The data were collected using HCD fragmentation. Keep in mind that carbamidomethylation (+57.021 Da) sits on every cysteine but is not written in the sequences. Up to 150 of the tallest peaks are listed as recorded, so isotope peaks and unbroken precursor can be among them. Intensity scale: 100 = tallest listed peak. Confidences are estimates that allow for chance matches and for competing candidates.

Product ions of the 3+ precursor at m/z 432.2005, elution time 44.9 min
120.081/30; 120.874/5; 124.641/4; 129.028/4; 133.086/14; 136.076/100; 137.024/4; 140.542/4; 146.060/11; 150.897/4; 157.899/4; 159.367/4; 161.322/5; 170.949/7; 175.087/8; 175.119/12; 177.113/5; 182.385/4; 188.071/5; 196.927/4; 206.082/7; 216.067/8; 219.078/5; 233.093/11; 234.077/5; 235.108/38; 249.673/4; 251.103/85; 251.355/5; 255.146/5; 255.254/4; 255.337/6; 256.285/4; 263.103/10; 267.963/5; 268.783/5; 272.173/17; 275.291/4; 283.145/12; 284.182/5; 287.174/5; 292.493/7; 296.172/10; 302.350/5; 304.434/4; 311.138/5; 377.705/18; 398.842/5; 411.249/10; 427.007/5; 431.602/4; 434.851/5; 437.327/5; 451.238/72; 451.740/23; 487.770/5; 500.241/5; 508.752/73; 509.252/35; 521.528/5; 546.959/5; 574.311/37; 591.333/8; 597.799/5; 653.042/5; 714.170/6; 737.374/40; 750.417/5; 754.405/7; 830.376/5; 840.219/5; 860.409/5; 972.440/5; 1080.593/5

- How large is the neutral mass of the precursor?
  That works out to 1293.580 Da: (m/z − 1.00728) × 3.

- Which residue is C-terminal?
  Arginine, i.e. R.

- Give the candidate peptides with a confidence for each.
  DYDFYYRPR
Conf.: near certain
Could also be: n/a

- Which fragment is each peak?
  imm. Y = 136.076; a2 = 251.103; y7 2+ = 508.752; y6 2+ = 451.238; y5-NH3 = 737.374; int. DF-CO = 235.108; y4-NH3 = 574.311; y7 2+ iso1 = 509.252; imm. F = 120.081; y6 2+ iso1 = 451.740; y5 2+ = 377.705; y2 = 272.173; y1 = 175.119; int. FY-CO = 283.145; y4 2+ = 296.172; y3-NH3 = 411.249; int. DF = 263.103; y4 = 591.333; y5 = 754.405; y7-NH3 2+ = 500.241; int. FY = 311.138; y2-NH3 = 255.146

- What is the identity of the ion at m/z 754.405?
  The ion y5 gives the peak at m/z 754.405; it corresponds to the last 5 residues (YYRPR), charge 1+.

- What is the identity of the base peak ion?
  m/z 136.076, ion imm. Y, the immonium ion of tyrosine.

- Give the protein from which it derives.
  Titin (TTN, Q8WZ42), residues 33002 to 33010.

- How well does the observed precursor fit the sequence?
  The theoretical value, m/z 432.1999, yields a relative error of +1.4 ppm.